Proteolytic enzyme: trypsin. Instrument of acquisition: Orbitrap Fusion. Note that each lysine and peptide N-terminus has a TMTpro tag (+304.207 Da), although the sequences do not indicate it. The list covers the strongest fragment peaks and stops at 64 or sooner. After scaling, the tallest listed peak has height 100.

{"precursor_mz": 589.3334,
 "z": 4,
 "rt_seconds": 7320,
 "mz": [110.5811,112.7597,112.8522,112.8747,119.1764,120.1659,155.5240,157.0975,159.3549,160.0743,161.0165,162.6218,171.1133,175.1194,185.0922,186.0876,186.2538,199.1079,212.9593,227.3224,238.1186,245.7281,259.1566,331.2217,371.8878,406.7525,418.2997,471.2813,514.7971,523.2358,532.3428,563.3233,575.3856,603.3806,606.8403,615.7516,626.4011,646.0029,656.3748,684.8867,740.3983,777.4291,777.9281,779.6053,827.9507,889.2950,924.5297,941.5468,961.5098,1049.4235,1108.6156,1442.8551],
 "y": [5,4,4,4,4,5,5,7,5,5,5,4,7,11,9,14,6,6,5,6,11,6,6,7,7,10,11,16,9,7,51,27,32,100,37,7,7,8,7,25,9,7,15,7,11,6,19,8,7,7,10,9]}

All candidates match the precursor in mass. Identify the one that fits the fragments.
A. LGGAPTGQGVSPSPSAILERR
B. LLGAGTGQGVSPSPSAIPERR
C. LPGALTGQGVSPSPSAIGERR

Candidate A. How many b and y ions does each candidate match? 14 for A, 3 for B and 3 for C.

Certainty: 0.99
Peak assignments: {"603.3806": "b4", "532.3428": "b3", "606.8403": "y11²⁺", "575.3856": "a4", "563.3233": "y10²⁺", "684.8867": "y13²⁺", "924.5297": "y8-NH3", "471.2813": "y8²⁺", "186.0876": "int GQ", "827.9507": "y16²⁺", "418.2997": "b1", "175.1194": "y1", "1108.6156": "y10-NH3", "740.3983": "y14-NH3²⁺", "514.7971": "y9²⁺", "185.0922": "int SP", "941.5468": "y8", "656.3748": "y12²⁺", "777.4291": "y15²⁺", "171.1133": "int PT-CO", "157.0975": "int GV", "331.2217": "y2", "199.1079": "int PT"}